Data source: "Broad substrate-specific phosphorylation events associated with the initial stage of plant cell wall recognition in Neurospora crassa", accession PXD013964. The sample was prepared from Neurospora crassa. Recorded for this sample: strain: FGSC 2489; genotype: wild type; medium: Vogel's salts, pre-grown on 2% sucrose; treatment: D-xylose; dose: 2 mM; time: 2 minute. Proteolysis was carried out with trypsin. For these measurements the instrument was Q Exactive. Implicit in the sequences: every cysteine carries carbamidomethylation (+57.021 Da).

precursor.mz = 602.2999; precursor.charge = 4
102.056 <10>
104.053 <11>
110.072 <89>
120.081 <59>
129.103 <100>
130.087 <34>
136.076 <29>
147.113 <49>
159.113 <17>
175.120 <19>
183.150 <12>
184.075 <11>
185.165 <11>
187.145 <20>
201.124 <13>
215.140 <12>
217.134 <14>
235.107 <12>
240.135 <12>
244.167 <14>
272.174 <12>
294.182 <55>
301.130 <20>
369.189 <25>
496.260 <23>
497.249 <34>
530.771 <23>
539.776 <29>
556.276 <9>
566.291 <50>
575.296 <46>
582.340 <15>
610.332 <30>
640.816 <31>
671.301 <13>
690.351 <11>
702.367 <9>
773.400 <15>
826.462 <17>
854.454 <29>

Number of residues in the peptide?
Residues: 20.

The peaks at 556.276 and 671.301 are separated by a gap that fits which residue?
Between the peaks lies a gap of 115.025, matching aspartate (D), for which the residue mass is 115.027.

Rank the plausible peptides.
RPDQIPFHSAMVVEKDFDFK (99%)

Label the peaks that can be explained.
129.103: y1-H2O
110.072: immonium H
120.081: immonium F
294.182: y2
566.291: b10-H2O++
147.113: y1
575.296: b10++
497.249: b4
130.087: y1-NH3
640.816: b11++
610.332: b5
854.454: b7
539.776: b9++
369.189: b3
496.260: b8++
530.771: b9-H2O++
826.462: a7
582.340: a5
671.301: y5
690.351: b12++
104.053: immonium M
102.056: immonium E
556.276: y4

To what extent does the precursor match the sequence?
A theoretical m/z of 602.3032 puts the error at -5.5 ppm.